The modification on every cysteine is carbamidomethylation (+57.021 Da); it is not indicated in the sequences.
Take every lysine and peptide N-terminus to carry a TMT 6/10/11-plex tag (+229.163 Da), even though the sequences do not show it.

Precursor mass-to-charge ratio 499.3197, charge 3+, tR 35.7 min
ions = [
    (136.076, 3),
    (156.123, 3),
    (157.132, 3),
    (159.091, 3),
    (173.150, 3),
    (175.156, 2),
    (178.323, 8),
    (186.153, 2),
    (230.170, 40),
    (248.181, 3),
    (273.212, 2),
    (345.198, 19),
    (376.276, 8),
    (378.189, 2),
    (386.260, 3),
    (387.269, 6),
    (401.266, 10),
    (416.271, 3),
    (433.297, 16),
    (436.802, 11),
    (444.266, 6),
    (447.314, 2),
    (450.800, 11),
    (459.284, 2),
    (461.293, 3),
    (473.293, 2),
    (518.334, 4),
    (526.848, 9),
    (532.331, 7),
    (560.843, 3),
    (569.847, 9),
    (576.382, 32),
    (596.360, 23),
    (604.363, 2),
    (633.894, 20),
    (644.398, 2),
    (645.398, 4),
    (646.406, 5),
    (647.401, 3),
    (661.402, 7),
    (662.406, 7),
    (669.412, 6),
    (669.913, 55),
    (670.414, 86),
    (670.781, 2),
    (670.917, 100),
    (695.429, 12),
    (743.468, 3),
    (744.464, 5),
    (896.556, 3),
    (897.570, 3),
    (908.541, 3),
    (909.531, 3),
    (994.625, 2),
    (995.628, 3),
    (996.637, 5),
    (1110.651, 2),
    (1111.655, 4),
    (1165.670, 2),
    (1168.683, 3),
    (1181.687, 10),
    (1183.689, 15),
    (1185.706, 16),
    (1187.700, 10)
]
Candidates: {"DVKVYGK": "99%"}
Mods: only the fixed ones | Chemical formula: C61[13C]12H121N12[15N]3O17 | Calculated monoisotopic mass: 1494.9378 Da | Error: -0.4 ppm | Share of listed intensity explained: 31% | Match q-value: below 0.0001 | Source protein: Carbamoyl-phosphate synthase [ammonia], mitochondrial (CPS1, P31327) | Protein's organism: Homo sapiens | Order not fixed by the main ion series: none
Matched peaks: 136.076 = immonium Y; 230.170 = cleaved tag; 345.198 = b1; 376.276 = y1; 401.266 = b3++; 416.271 = a2; 433.297 = y2; 444.266 = b2; 450.800 = b4++; 518.334 = y5-NH3++; 526.848 = y5++; 532.331 = b5++; 560.843 = b6++; 576.382 = y6++; 596.360 = y3; 695.429 = y4

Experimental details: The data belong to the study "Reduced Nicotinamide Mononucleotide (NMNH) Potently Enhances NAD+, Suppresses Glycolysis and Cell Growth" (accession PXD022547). Source species: Homo sapiens. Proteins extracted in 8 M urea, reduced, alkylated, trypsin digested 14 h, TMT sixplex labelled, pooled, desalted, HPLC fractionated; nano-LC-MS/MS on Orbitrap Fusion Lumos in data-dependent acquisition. Experimental condition: material: cultured cells. The enzyme used for digestion was trypsin. Fragmentation: HCD; instrument: Orbitrap Fusion Lumos.